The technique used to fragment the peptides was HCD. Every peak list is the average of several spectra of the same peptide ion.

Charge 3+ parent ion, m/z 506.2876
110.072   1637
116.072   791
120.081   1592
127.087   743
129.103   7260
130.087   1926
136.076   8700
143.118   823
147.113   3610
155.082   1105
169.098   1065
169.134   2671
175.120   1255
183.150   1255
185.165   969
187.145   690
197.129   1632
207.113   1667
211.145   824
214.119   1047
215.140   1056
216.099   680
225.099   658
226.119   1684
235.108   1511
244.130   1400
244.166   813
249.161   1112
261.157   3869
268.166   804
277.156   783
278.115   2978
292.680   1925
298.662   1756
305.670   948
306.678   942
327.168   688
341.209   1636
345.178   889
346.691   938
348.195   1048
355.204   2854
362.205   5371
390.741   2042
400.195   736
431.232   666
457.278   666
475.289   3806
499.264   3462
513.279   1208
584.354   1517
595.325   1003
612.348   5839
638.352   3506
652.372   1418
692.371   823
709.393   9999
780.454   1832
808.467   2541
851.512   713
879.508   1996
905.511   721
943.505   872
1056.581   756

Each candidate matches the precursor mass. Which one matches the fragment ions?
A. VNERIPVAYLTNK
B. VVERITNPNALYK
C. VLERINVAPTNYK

A, i.e. VNERIPVAYLTNK. Per candidate, the matched b and y ions number 14 for A, 3 for B and 2 for C.

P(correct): 0.99
Ion assignments: 129.103 y1-H2O; 130.087 y1-NH3; 136.076 imm(Y); 147.113 y1; 169.134 int PV-CO; 183.150 int IP-CO; 187.145 int LT-CO; 197.129 int PV; 207.113 int AY-CO; 211.145 int IP; 214.119 b2; 215.140 int LT; 216.099 int TN; 235.108 int AY; 244.130 y2-NH3; 249.161 int YL-CO; 261.157 y2; 268.166 int PVA; 277.156 int YL; 306.678 b5 2+; 345.178 y3-NH3; 346.691 b6-NH3 2+; 348.195 int AYL; 355.204 b6 2+; 362.205 y3; 400.195 int NER; 431.232 int PVAY; 457.278 y4-H2O; 475.289 y4; 499.264 b4; 513.279 b9-NH3 2+; 584.354 a5; 595.325 b5-NH3; 612.348 b5; 638.352 y5; 652.372 y11 2+; 692.371 b6-NH3; 808.467 b7; 851.512 a8; 879.508 b8; 905.511 y8